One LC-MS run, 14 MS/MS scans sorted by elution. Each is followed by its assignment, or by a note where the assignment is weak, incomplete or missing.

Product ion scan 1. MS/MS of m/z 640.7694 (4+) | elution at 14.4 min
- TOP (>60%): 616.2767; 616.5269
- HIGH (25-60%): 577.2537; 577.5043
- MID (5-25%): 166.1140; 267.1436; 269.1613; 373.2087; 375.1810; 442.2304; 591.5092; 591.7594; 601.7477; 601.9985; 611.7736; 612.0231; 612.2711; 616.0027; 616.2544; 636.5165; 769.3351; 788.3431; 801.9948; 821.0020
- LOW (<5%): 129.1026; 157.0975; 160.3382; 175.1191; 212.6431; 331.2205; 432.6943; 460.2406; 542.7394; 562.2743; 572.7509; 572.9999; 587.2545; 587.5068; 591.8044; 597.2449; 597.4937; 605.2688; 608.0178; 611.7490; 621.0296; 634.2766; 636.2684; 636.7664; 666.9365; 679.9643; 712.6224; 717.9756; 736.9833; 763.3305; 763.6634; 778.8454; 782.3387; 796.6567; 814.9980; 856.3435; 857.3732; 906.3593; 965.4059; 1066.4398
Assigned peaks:
- 129.1026: a2
- 157.0975: b2
- 166.1140: y2++
- 175.1191: y1
- 267.1436: y4++
- 331.2205: y2
- 375.1810: y6++
- 432.6943: y7++
- 562.2743: b6
- 601.7477: y22++++
- 601.9985: y22++++ isotope
- 616.0027: y23++++
- 616.2544: y23++++ isotope
- 616.2767: parent-H3PO4++++
- 616.5269: parent-H3PO4++++ isotope
- 636.2684: parent-H2O++++
- 636.5165: parent-NH3++++
- 636.7664: parent-NH3++++ isotope
- 666.9365: y18+++
- 712.6224: y19+++
- 778.8454: y14-H3PO4++
- 801.9948: y22+++
- 821.0020: y23+++
- 856.3435: y15++
- 857.3732: b18-H3PO4++
- 906.3593: b18++
- 965.4059: b20-H3PO4++
- 1066.4398: b22-H3PO4++
Assignment: VGPGNHGTEGS(ph)GGERHSDTDSDRR
Est. probability: 60%
Could also be: VGPGNHGTEGSGGERHS(ph)DTDSDRR - 30%
Protein's organism: Homo sapiens

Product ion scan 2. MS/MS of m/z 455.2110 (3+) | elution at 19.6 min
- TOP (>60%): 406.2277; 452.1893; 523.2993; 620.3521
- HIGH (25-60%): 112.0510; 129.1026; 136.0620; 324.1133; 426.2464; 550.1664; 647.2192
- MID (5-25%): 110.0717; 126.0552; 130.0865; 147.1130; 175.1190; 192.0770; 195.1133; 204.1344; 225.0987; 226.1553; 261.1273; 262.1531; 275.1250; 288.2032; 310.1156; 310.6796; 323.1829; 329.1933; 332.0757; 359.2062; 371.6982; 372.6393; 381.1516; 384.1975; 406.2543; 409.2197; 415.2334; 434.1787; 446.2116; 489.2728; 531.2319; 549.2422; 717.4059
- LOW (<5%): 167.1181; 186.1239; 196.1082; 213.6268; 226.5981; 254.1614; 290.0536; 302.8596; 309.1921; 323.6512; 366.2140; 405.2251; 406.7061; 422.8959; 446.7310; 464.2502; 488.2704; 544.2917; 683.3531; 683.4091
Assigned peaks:
- 110.0717: Imm-H
- 167.1181: PP-CO internal
- 175.1190: y1
- 195.1133: PP internal
- 213.6268: y4++
- 225.0987: b2
- 226.5981: b5-H3PO4++
- 262.1531: y5++
- 275.1250: b6-H3PO4++
- 310.6796: y6++
- 323.6512: b7-H3PO4++
- 324.1133: b6++
- 329.1933: y3
- 359.2062: y7++
- 372.6393: b7++
- 381.1516: b4-H3PO4
- 409.2197: y4-NH3
- 426.2464: y4
- 452.1893: b5-H3PO4
- 523.2993: y5
- 549.2422: b6-H3PO4
- 550.1664: b5
- 620.3521: y6
- 647.2192: b6
- 717.4059: y7
Assignment: HSSS(ph)APPPPPPGR
Est. probability: 50%
Could also be: HSS(ph)SAPPPPPPGR - 45%; HS(ph)SSAPPPPPPGR - 5%
Protein's organism: Homo sapiens

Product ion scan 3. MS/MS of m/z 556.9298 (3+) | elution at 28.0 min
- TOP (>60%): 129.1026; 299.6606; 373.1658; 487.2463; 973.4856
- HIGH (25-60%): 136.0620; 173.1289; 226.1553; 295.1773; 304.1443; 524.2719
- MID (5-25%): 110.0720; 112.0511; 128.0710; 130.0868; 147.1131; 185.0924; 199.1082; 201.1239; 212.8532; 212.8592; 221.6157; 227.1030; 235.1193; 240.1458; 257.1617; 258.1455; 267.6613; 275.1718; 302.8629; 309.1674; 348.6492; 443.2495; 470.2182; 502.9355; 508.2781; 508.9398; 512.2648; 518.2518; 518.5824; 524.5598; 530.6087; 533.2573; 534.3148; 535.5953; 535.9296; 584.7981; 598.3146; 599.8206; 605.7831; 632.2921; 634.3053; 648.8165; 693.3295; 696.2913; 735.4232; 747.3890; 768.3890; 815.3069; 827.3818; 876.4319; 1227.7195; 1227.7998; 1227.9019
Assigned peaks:
- 129.1026: y1-H2O
- 130.0868: y1-NH3
- 147.1131: y1
- 199.1082: PE-CO internal
- 226.1553: PK internal
- 227.1030: PE internal
- 240.1458: b2-CH4SO
- 257.1617: y2-H2O
- 258.1455: y2-NH3
- 275.1718: y2
- 299.6606: b5-H3PO4++
- 304.1443: b2
- 348.6492: b5++
- 373.1658: b3-H3PO4
- 470.2182: b4-H3PO4
- 487.2463: y8++
- 524.2719: parent-H3PO4+++
- 533.2573: y4
- 535.5953: parent-CH4SO+++
- 535.9296: parent-CH4SO+++ isotope
- 598.3146: b5-H3PO4
- 599.8206: y10++
- 632.2921: b5-CH4SO
- 634.3053: y5
- 648.8165: b11-H3PO4++
- 696.2913: b5
- 747.3890: y6
- 876.4319: y7
- 973.4856: y8
Assignment: RM(ox)S(ph)PKPELTEEQK
Est. probability: 99%
Modifications: oxidation on M2 and phosphorylation on S3
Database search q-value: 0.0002
Protein's organism: Homo sapiens

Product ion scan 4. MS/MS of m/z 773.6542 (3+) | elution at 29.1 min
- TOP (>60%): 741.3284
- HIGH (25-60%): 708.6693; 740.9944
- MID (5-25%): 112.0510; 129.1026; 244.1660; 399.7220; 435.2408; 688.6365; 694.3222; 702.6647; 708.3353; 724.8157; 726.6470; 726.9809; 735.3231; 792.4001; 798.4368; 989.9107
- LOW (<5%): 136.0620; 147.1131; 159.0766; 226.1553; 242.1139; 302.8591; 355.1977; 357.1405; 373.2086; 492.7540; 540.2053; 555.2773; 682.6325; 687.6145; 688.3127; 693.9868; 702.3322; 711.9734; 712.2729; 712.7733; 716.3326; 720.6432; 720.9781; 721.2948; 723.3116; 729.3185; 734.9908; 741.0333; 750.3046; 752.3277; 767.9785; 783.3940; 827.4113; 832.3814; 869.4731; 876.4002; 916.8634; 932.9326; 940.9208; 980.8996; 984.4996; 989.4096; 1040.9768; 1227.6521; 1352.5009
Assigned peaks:
- 129.1026: y1-H2O
- 147.1131: y1
- 159.0766: b2
- 226.1553: y2-H2O
- 242.1139: b3-H2O
- 244.1660: y2
- 355.1977: y3-H2O
- 357.1405: b4-H2O
- 373.2086: y3
- 399.7220: y7++
- 435.2408: y8++
- 492.7540: y9++
- 555.2773: PAKEE internal
- 712.2729: b14-H3PO4++
- 712.7733: b14-H3PO4++ isotope
- 740.9944: parent-H3PO4+++
- 767.9785: parent-NH3+++
- 783.3940: y15-H3PO4++
- 798.4368: y7
- 832.3814: y15++
- 869.4731: y8
- 984.4996: y9
- 989.4096: b19-H3PO4++
- 989.9107: b19-H3PO4++ isotope
- 1352.5009: b13-H3PO4
Assignment: ASTDNS(ph)PSS(ph)KAEDAPAKEEPK
Est. probability: 30%
Could also be: ASTDNS(ph)PS(ph)SKAEDAPAKEEPK - 25%; AST(ph)DNSPSS(ph)KAEDAPAKEEPK - 10%; AST(ph)DNS(ph)PSSKAEDAPAKEEPK - 10%

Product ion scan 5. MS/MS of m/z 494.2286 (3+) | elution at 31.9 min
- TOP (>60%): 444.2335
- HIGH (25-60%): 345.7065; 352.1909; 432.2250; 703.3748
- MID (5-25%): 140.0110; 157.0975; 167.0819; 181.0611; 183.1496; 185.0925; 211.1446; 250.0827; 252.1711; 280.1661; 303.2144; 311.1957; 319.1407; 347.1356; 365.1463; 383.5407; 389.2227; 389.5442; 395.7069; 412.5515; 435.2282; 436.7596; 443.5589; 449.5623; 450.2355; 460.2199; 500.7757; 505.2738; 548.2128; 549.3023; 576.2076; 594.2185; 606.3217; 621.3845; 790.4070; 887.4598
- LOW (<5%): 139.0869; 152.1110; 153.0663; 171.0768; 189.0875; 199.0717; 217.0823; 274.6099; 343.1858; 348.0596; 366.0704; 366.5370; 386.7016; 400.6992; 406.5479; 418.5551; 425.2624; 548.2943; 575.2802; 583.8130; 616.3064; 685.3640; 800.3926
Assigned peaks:
- 152.1110: y2++
- 157.0975: PS-CO internal
- 167.0819: PS-H2O internal
- 183.1496: PI-CO internal
- 185.0925: PS internal
- 189.0875: a2
- 199.0717: b2-H2O
- 211.1446: PI internal
- 217.0823: b2
- 303.2144: y2
- 343.1858: y6-H2O++
- 352.1909: y6++
- 366.0704: b3-H2O
- 366.5370: y10+++
- 386.7016: y7-H2O++
- 395.7069: y7++
- 435.2282: y8-H2O++
- 444.2335: y8++
- 500.7757: y9++
- 505.2738: y4
- 549.3023: y10++
- 576.2076: b5-H2O
- 583.8130: y11-H3PO4++
- 594.2185: b5
- 606.3217: y5
- 685.3640: y6-H2O
- 703.3748: y6
- 790.4070: y7
- 887.4598: y8
Assignment: ESS(ph)PIPSPTSDRK
Est. probability: 98%
Modifications: phosphorylation on S3
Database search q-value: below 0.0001
Protein's organism: Homo sapiens

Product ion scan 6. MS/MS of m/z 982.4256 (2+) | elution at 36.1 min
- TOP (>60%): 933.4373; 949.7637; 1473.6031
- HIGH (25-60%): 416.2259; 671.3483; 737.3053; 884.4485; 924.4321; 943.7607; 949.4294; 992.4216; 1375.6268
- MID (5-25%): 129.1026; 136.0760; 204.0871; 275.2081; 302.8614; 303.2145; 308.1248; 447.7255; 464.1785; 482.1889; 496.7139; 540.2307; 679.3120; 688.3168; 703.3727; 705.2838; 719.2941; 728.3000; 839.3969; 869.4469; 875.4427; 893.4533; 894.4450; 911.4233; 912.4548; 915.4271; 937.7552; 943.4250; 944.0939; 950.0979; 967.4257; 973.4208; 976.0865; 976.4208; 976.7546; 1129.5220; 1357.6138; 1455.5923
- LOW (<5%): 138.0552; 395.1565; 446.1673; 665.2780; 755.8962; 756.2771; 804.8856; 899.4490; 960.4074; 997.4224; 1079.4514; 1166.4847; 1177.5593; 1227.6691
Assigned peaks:
- 129.1026: y1-H2O
- 303.2145: y2
- 703.3727: y6
- 755.8962: y14-H3PO4++
- 804.8856: y14++
- 839.3969: y15-H3PO4++
- 869.4469: y8-H3PO4
- 899.4490: b9-H3PO4
- 933.4373: parent-H3PO4++
- 967.4257: y8
- 973.4208: parent-H2O++
- 997.4224: b9
- 1177.5593: y10
Assignment: TSS(ph)KESSPIPS(ph)PTSDRK
Est. probability: 40%
Could also be: T(ph)SSKESSPIPS(ph)PTSDRK - 40%

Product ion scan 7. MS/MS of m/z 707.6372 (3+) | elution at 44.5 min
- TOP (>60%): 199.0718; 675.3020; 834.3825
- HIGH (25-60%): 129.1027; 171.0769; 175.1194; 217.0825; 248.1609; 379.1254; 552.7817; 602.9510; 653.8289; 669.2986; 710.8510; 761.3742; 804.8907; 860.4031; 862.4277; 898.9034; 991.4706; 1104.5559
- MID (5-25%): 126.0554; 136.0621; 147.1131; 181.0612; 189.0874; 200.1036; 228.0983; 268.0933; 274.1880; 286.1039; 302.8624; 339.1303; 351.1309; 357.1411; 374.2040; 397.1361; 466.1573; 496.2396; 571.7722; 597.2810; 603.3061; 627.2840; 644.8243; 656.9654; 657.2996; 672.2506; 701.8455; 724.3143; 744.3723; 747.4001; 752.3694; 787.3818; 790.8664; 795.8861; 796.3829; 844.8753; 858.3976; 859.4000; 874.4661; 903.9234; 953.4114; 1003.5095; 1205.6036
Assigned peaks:
- 175.1194: y1
- 189.0874: a2
- 199.0718: b2-H2O
- 217.0825: b2
- 274.1880: y2
- 286.1039: b3-H2O
- 374.2040: y6++
- 496.2396: y8++
- 552.7817: y9++
- 603.3061: y10++
- 644.8243: y11-H2O++
- 653.8289: y11++
- 701.8455: y12-H2O++
- 710.8510: y12++
- 747.4001: y6
- 752.3694: y13-H2O++
- 761.3742: y13++
- 795.8861: y14-H3PO4++
- 796.3829: y14-H3PO4++ isotope
- 844.8753: y14++
- 860.4031: y15-H3PO4++
- 862.4277: y7
- 903.9234: y16-H3PO4++
- 991.4706: y8
- 1104.5559: y9
- 1205.6036: y10
Assignment: ESSES(ph)TNTTIEDEDTKVR
Est. probability: 70%
Could also be: ESSEST(ph)NTTIEDEDTKVR - 20%; ESSESTNT(ph)TIEDEDTKVR - 5%
Protein's organism: Homo sapiens

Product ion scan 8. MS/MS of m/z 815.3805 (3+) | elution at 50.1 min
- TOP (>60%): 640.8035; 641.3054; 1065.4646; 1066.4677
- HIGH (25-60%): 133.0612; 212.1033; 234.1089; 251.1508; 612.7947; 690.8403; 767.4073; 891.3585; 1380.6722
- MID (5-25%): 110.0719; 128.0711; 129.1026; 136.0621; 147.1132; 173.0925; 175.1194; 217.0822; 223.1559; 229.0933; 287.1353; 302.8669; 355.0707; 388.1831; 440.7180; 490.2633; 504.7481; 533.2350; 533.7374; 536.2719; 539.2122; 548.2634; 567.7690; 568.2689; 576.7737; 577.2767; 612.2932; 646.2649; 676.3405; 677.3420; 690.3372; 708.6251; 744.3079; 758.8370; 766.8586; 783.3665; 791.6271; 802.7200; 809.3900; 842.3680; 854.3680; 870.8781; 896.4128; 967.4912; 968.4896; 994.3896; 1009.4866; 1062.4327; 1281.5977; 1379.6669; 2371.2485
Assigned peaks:
- 110.0719: Imm-H
- 129.1026: y1-H2O
- 147.1132: y1
- 287.1353: AQS internal
- 440.7180: b8++
- 504.7481: b9++
- 533.2350: y10++
- 533.7374: y10++ isotope
- 548.2634: b10++
- 567.7690: b11-H2O++
- 568.2689: b11-H2O++ isotope
- 576.7737: b11++
- 577.2767: b11++ isotope
- 612.2932: b12++
- 612.7947: b12++ isotope
- 640.8035: b13++
- 641.3054: b13++ isotope
- 677.3420: b6-NH3
- 690.3372: b14++
- 809.3900: b7
- 854.3680: y8
- 967.4912: y10-H3PO4
- 968.4896: y10-H3PO4 isotope
- 1065.4646: y10
- 1066.4677: y10 isotope
- 1379.6669: b14
Assignment: REHASIDAQSGAGVPNPSTSAS(ph)PK
Est. probability: 40%
Could also be: REHASIDAQSGAGVPNPSTS(ph)ASPK - 20%; REHASIDAQSGAGVPNPS(ph)TSASPK - 15%; REHASIDAQSGAGVPNPST(ph)SASPK - 10%
Protein's organism: Homo sapiens

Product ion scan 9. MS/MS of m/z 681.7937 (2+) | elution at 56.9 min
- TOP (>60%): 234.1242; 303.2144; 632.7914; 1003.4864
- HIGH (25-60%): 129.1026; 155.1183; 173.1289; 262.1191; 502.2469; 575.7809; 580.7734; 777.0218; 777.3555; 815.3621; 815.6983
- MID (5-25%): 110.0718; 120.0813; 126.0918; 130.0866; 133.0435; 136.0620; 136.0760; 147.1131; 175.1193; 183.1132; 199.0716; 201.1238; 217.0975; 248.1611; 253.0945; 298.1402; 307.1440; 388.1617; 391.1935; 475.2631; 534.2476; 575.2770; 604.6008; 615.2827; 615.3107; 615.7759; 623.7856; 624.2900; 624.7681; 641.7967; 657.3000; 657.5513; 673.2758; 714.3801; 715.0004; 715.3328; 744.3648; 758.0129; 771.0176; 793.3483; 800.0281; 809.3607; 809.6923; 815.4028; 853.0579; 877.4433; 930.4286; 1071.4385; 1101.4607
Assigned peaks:
- 110.0718: Imm-H
- 120.0813: Imm-F
- 129.1026: y1-H2O
- 130.0866: y1-NH3
- 136.0760: Imm-Y
- 147.1131: y1
- 173.1289: VT-CO internal
- 183.1132: VT-H2O internal
- 201.1238: VT internal
- 234.1242: a2
- 248.1611: y2
- 262.1191: b2
- 388.1617: b4-H3PO4
- 502.2469: y9-H3PO4++
- 575.7809: y10-H3PO4++
- 615.3107: y5
- 624.7681: y10++
- 673.2758: parent-NH3++
- 714.3801: y6
- 877.4433: y7
- 1003.4864: y9-H3PO4
- 1101.4607: y9
Assignment: NFGS(ph)YVTHETK
Est. probability: 99%
Modifications: phosphorylation on S4
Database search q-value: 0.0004

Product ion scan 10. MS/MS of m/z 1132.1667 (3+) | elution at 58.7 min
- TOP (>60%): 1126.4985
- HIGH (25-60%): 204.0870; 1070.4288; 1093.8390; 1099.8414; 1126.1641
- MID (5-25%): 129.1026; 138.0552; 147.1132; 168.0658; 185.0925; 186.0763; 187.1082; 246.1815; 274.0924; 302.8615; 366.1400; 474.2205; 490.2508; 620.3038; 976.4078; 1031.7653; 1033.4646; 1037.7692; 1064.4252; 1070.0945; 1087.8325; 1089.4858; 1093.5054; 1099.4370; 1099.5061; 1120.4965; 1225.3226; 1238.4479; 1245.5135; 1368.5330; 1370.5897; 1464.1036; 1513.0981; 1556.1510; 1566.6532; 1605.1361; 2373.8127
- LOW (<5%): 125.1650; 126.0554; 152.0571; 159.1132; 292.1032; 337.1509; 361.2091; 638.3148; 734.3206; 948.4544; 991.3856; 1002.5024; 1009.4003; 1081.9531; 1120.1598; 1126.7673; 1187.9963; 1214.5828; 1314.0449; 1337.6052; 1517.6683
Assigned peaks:
- 129.1026: y1-H2O
- 147.1132: y1
- 246.1815: y2
- 337.1509: b3-H2O
- 361.2091: y3
- 490.2508: y4
- 638.3148: b6-H2O
- 734.3206: y6
- 948.4544: y8
- 1002.5024: b9-H2O
- 1081.9531: y19++
- 1099.5061: parent-H3PO4+++
- 1099.8414: parent-H3PO4+++ isotope
- 1126.1641: parent-H2O+++
- 1126.4985: parent-NH3+++
- 1187.9963: y21++
- 1214.5828: b11-H2O
- 1337.6052: y12
- 1566.6532: b28-NH3++
Assignment: EPQTTVIHNPDGNKES(ph)TESSNTTIEDEDVK
Est. probability: 45%
Could also be: EPQTTVIHNPDGNKEST(ph)ESSNTTIEDEDVK - 25%; EPQTTVIHNPDGNKESTES(ph)SNTTIEDEDVK - 5%; EPQTTVIHNPDGNKESTESS(ph)NTTIEDEDVK - 5%

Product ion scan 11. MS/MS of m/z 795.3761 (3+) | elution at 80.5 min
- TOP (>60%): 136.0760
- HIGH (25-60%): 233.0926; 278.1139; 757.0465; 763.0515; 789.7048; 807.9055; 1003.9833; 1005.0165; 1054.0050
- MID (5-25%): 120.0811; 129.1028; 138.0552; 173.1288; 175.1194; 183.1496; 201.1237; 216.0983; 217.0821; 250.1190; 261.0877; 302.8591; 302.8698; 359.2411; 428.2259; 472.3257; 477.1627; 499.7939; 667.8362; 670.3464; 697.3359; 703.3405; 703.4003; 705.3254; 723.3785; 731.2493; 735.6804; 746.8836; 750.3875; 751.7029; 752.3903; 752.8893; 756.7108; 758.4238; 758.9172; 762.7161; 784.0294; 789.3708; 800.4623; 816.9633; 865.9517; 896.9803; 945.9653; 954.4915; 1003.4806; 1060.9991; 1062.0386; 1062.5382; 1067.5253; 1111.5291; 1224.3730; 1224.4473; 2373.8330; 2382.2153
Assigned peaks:
- 136.0760: Imm-Y
- 175.1194: y1
- 216.0983: NT internal
- 217.0821: TD internal
- 250.1190: a2
- 261.0877: b2-NH3
- 278.1139: b2
- 359.2411: y3
- 472.3257: y4
- 477.1627: b4-NH3
- 703.4003: y13-H3PO4++
- 752.3903: y13++
- 752.8893: y13++ isotope
- 762.7161: parent-H3PO4+++
- 763.0515: parent-H3PO4+++ isotope
- 789.3708: parent-H2O+++
- 789.7048: parent-NH3+++
- 800.4623: y7
- 807.9055: y14-NH3++
- 816.9633: y15-H3PO4++
- 865.9517: y15++
- 896.9803: y16-H3PO4++
- 945.9653: y16++
- 954.4915: y17-H3PO4++
- 1003.4806: y17++
- 1003.9833: y17++ isotope
- 1005.0165: y18-H3PO4++
- 1054.0050: y18++
- 1062.0386: y19-H3PO4++
- 1062.5382: y19-H3PO4++ isotope
Assignment: YNTDC(cam)VQGLTHS(ph)KAQEILAR
Est. probability: 60%
Could also be: YNTDC(cam)VQGLT(ph)HSKAQEILAR - 40%
Protein's organism: Homo sapiens

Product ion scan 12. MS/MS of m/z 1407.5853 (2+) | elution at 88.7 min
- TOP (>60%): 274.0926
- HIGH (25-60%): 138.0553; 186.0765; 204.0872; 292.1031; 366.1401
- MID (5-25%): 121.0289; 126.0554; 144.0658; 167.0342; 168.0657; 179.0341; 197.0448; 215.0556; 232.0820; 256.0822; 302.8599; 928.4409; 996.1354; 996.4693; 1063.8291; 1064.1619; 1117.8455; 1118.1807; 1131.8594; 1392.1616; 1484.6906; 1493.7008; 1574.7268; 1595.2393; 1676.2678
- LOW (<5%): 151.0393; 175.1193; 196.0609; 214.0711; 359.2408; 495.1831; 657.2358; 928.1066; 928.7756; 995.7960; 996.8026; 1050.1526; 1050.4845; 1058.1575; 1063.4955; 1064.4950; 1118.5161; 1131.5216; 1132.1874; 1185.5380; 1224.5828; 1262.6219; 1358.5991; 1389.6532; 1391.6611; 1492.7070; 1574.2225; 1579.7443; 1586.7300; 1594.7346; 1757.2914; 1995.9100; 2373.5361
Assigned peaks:
- 175.1193: y1
- 359.2408: y3
- 1262.6219: y11
- 1358.5991: parent-H3PO4++
- 1391.6611: y12
- 1492.7070: y13
- 1579.7443: y14
- 1995.9100: y18
Assignment: S(ph)SSNESFSSNQSTESTQDEETLALR
Est. probability: 80%
Could also be: SSSNES(ph)FSSNQSTESTQDEETLALR - 5%
Protein's organism: Homo sapiens

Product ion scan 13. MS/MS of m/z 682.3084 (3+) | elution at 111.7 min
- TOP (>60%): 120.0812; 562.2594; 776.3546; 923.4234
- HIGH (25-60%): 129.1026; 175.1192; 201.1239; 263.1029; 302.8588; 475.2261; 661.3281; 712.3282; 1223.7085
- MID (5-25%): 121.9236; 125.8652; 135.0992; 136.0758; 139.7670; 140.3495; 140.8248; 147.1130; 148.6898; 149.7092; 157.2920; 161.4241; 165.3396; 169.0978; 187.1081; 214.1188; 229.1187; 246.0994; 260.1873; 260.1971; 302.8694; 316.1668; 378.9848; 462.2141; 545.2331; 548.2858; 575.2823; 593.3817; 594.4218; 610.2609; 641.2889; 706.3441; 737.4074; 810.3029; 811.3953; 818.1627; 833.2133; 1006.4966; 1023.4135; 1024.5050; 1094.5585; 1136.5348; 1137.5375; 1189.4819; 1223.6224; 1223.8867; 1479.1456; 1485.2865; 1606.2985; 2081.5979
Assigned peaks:
- 120.0812: Imm-F
- 169.0978: VS-H2O internal
- 175.1192: y1
- 187.1081: VS internal
- 214.1188: GGV internal
- 263.1029: FD internal
- 462.2141: y8++
- 475.2261: y4
- 545.2331: y5-NH3
- 562.2594: y5
- 641.2889: b8-H3PO4
- 661.3281: y6
- 712.3282: b9-H3PO4
- 776.3546: y7
- 810.3029: b9
- 811.3953: b10-H3PO4
- 923.4234: y8
- 1023.4135: b12
- 1024.5050: b13-H3PO4
- 1136.5348: y11
- 1137.5375: y11 isotope
Assignment: GT(ph)GGVDTAAVGGVFDVSNADR
Est. probability: 50%
Could also be: GTGGVDT(ph)AAVGGVFDVSNADR - 50%
Protein's organism: Homo sapiens

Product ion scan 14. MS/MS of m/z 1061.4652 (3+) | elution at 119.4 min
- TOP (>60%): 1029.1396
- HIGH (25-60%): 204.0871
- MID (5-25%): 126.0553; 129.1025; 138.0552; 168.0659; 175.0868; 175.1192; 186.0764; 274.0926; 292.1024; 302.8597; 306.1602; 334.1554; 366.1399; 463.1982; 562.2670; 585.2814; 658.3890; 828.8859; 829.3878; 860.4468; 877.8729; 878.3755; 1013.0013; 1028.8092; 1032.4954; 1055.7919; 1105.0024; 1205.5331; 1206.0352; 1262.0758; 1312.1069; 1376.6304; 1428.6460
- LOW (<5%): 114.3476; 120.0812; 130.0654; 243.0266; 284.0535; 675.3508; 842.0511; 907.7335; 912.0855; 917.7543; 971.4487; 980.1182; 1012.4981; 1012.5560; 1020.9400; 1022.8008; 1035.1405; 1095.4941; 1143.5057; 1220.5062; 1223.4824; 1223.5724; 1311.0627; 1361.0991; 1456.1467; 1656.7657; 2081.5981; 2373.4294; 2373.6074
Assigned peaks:
- 120.0812: Imm-F
- 175.1192: y1
- 306.1602: a2
- 334.1554: b2
- 463.1982: b3
- 562.2670: b4
- 585.2814: y10++
- 658.3890: y5
- 675.3508: b5
- 828.8859: y15-H3PO4++
- 829.3878: y15-H3PO4++ isotope
- 860.4468: y7
- 877.8729: y15++
- 878.3755: y15++ isotope
- 971.4487: y18-H3PO4++
- 1028.8092: parent-H3PO4+++
- 1032.4954: y9
- 1055.7919: parent-NH3+++
- 1143.5057: b9
- 1205.5331: y22-H3PO4++
- 1206.0352: y22-H3PO4++ isotope
- 1262.0758: y23-H3PO4++
- 1311.0627: y23++
- 1428.6460: b12
- 1656.7657: y15-H3PO4
Assignment: FWEVISDEHGIDPTGS(ph)YHGDSDLQLER
Est. probability: 65%
Could also be: FWEVISDEHGIDPT(ph)GSYHGDSDLQLER - 25%

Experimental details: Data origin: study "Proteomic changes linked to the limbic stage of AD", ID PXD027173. Sample from Homo sapiens. Enzyme used for proteolysis: trypsin. Spectra were recorded on Q Exactive HF using HCD fragmentation.